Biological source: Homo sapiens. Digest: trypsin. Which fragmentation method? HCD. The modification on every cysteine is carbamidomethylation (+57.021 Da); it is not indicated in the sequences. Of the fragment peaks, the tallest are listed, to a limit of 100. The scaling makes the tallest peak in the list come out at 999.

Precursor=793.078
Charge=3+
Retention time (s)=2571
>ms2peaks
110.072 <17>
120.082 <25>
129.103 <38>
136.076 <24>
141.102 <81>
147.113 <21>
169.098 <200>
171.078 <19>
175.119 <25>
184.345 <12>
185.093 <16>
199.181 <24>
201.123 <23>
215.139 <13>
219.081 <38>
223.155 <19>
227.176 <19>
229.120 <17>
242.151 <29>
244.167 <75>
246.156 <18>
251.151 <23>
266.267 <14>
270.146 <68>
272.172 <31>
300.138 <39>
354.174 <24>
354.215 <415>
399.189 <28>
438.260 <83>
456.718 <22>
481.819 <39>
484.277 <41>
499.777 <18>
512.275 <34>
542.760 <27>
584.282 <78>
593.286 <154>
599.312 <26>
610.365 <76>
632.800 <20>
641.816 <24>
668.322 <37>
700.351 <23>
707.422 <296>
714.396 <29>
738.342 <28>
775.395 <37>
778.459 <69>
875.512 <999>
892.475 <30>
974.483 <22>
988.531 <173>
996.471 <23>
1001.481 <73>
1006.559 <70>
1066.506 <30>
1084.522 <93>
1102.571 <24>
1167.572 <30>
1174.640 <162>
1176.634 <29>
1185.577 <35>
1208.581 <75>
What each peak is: 175.119 is y(1)+ +R | 272.172 is y(2)+ +P | 610.365 is y(5)+ +PLQ | 707.422 is y(6)+ +P | 354.215 is y(6)++ | 778.459 is y(7)+ +A | 875.512 is y(8)+ +P | 438.260 is y(8)++ | 1006.559 is y(9)+ +M | 1174.640 is y(11)+ +PA | 169.098 is b(2)+ +PA | 270.146 is b(3)+ +T | 399.189 is b(4)+ +E | 512.275 is b(5)+ +L | 700.351 is b(7)+ +ST | 1001.481 is b(10)+ +TEA | 1084.522 is b(11)-H2O+ | 1185.577 is b(12)-H2O+ | 141.102 is a(2)+ | 242.151 is a(3)+ | 484.277 is a(5)+ | 201.123 is int. LS | 300.138 is int. PAM
Best match: PATELSTTEATTPAMPAPPLQPR
Posterior probability: 0.99
Could also be: -
Mods: none; Chemical formula: C103H169N27O35S; Calculated mass: 2376.1995 Da; Source protein: Muscarinic acetylcholine receptor M4 (CHRM4, P08173); Location: 309-331; Species: Homo sapiens; Measured neutral mass: 2376.212 Da; Order taken from the database: P1-A2, S6-T7, T8-A10, P13-A14, P19-Q21